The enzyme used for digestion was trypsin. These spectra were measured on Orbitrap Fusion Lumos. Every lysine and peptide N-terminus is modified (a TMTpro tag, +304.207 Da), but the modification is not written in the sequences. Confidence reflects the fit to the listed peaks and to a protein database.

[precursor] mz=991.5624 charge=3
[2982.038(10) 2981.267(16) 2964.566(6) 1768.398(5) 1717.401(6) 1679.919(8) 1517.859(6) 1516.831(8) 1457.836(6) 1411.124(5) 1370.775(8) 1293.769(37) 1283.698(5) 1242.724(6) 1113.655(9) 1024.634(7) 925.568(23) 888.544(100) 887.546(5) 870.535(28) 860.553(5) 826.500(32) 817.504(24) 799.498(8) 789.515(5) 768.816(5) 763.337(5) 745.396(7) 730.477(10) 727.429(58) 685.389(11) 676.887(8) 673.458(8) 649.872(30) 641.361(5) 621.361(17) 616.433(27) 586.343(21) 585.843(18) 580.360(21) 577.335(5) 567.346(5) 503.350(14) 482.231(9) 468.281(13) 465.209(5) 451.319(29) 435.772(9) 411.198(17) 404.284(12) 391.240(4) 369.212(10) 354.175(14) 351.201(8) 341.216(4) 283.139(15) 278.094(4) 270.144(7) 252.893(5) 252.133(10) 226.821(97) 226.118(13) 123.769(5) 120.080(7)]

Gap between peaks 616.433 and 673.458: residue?
The peaks are 57.025 apart, matching glycine (G) with residue mass 57.021.

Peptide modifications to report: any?
None.

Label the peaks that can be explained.
120.080 immonium F, 226.118 int(PQ), 252.133 int(PAT-H2O), 270.144 int(PAT), 283.139 int(PQG), 354.175 int(APQG), 369.212 int(PATV), 404.284 b1, 411.198 int(PQGAG), 451.319 y1, 468.281 int(PATVV), 482.231 int(PQGAGA), 503.350 b2, 567.346 int(PATVVV), 580.360 y2, 616.433 b3, 673.458 b4, 727.429 y3, 730.477 b5, 789.515 a6, 799.498 b6-H2O, 817.504 b6, 826.500 y4, 860.553 a7, 870.535 b7-H2O, 888.544 b7, 925.568 y5, 1024.634 y6, 1113.655 b9, 1293.769 y9, 1516.831 b14, 1679.919 b15

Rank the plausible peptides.
VVLGGSAPQGAGAFYPATVVVFEK, 99%

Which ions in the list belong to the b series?
b1, b2, b3, b4, b5, b6, b7, b9, b14 and b15.

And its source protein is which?
Succinate-semialdehyde dehydrogenase (NADP+) (gabD, Q6MLS9), residues 319 to 342.

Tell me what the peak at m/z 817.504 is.
The m/z 817.504 peak is b6, meaning the first 6 residues (VVLGGS), charge 1+.

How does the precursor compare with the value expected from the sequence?
The theoretical value, m/z 991.5629, yields a relative error of -0.5 ppm.